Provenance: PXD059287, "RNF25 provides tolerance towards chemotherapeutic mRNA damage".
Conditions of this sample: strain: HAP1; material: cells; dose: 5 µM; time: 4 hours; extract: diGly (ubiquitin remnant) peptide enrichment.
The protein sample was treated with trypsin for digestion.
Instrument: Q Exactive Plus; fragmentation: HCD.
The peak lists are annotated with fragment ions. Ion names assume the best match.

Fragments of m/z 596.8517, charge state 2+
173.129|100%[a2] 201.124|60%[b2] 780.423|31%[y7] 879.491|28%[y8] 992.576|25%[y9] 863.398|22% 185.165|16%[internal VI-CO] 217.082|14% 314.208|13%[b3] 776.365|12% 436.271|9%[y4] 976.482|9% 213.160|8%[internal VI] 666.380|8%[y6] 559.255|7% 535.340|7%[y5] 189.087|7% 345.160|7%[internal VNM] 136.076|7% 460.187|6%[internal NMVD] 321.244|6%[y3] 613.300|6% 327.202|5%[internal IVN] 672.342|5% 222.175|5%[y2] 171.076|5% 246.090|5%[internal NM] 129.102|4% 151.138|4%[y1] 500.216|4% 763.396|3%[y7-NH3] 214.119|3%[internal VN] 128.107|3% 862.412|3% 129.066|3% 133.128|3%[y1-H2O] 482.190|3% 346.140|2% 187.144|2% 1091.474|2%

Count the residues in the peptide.
Residue count: 11.

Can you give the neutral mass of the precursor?
That works out to 1191.689 Da: (m/z − 1.00728) × 2.

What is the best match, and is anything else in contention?
1) TVIVNMVDVAK(+4) [almost certain, 99%]